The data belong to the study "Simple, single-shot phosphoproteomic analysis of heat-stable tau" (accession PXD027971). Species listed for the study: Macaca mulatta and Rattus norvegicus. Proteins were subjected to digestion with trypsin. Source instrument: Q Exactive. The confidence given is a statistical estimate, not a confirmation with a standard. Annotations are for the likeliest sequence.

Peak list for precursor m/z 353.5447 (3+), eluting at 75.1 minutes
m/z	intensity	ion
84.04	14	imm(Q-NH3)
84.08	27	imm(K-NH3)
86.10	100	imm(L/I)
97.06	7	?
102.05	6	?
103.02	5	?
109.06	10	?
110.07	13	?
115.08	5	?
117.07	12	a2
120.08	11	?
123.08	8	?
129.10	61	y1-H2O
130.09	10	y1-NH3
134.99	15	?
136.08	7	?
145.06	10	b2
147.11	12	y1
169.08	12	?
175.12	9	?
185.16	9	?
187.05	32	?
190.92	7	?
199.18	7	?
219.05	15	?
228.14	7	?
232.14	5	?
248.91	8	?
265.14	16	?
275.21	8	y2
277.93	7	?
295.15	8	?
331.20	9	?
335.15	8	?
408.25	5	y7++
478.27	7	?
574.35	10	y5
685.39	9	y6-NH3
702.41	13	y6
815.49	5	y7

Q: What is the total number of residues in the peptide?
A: Residues: 10.

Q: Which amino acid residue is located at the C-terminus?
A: Lysine [K].

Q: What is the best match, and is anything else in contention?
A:
  SGVIQDALKK	0.99

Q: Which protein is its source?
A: Kinectin 1 (KTN1, A0A1D5R536, Macaca mulatta), residues 312 to 321; the same sequence is also encoded elsewhere (other genes: 1).

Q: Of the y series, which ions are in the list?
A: y1, y2, y5, y6 and y7.

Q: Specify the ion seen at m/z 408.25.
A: You are looking at y7++ at m/z 408.25, which corresponds to the last 7 residues (IQDALKK), charge 2+.

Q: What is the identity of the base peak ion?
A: The peak at m/z 86.10 belongs to imm(L/I), i.e. the immonium ion of leucine or isoleucine.